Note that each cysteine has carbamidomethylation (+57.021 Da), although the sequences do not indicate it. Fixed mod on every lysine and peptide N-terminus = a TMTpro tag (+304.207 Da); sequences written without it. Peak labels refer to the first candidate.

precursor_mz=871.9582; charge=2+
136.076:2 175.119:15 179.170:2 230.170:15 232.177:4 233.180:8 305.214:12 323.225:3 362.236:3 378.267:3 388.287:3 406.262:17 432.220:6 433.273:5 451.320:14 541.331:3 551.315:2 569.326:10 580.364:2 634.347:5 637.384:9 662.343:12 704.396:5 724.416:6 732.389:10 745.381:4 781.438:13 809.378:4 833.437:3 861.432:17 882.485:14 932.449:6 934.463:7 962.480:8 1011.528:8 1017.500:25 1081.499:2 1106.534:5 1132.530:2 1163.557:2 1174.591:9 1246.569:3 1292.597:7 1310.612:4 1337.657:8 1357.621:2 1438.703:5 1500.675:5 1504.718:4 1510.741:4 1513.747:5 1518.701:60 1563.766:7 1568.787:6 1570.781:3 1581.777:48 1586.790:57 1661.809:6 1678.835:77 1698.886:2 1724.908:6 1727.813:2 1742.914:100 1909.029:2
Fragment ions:
ion	m/z
y(1) +K	451.32
y(2) +E	580.36
y(3) +G	637.38
y(4) +S	724.42
y(5) +G	781.44
y(6) +T	882.49
y(7) +E	1011.53
y(8) +Y	1174.59
y(9) +Y	1337.66
b(1) +T	406.26
b(2) +Y	569.33
b(3) +Y	732.39
b(4) +E	861.43
b(5) +T	962.48
b(7) +GS	1106.53
b(8) +G	1163.56
b(9) +E	1292.60
b(2)-H2O	551.32
a(1)	378.27
a(2)	541.33
a(3)	704.40
a(4)	833.44
prec	1742.91
Y immonium	136.08
intact tag	305.21
Possible identities:
* TYYETGSGEK (prob. 99%)
Elemental formula: C65[13C]14H121N13[15N]4O26; Share of listed intensity explained: 40%; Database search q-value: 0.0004; From protein: Plexin-B2-like (LOC103062773, A0A9F5ICG2); Species: Python bivittatus; Measured neutral mass: 1741.902 Da

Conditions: The biological material was derived from Python bivittatus. Conditions of this sample: material: heart ventricle tissue; mixed: pooled feeding timepoints (TMT multiplex). Proteins were subjected to digestion with trypsin. The instrument used was Q Exactive HF-X. Multiply charged fragments may be listed at their singly charged m/z, since the data were charge-deconvoluted.